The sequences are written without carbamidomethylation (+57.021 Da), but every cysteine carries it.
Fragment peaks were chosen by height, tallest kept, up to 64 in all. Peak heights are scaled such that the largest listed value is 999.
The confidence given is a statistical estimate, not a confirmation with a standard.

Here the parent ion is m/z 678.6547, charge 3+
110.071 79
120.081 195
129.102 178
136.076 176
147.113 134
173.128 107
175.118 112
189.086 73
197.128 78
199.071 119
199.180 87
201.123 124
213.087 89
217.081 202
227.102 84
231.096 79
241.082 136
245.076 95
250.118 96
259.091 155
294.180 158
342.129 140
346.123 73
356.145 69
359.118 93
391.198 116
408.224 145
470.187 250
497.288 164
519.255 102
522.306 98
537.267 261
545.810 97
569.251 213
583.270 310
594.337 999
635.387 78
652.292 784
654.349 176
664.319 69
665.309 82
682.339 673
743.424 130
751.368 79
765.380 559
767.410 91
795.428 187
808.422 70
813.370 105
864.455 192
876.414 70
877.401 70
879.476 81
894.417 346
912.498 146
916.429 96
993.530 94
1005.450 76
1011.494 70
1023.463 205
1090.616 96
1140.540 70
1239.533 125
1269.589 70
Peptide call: LPDEQVLSEEEIDENFK 0.99
Molecular formula: C88H136N20O35 | Monoisotopic mass: 2032.9477 Da | Error: -2.7 ppm | Matched intensity: 69% | Bond coverage: 11 of 16 | From protein: Calpain-1 catalytic subunit (CAPN1, P07384) | Order taken from the database: L1-Q5, S8-E9
Interpreted peaks: 652.292: y5, 682.339: b6, 765.380: y6, 894.417: y7, 583.270: b5, 537.267: y4, 470.187: internal PDEQ, 569.251: internal PDEQV, 1023.463: y8, 217.081: internal SE, 120.081: imm. F, 864.455: b8-H2O, 795.428: b7, 129.102: y1-H2O, 654.349: a6, 294.180: y2, 259.091: internal EE, 408.224: y3, 342.129: internal PDE, 241.082: internal EE-H2O, 147.113: y1, 1239.533: y10, 201.123: internal LS, 199.071: internal SE-H2O, 391.198: y3-NH3, 173.128: internal LS-CO, 519.255: y4-H2O, 245.076: internal DE, 359.118: internal DEN, 213.087: internal PD, 665.309: b6-NH3, 231.096: internal EE-CO, 1005.450: y8-H2O, 346.123: internal SEE, 189.086: internal SE-CO, 876.414: y7-H2O, 1140.540: b10, 877.401: y7-NH3, 1011.494: b9, 1269.589: b11

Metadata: The specimen is from Homo sapiens. Which fragmentation method? HCD.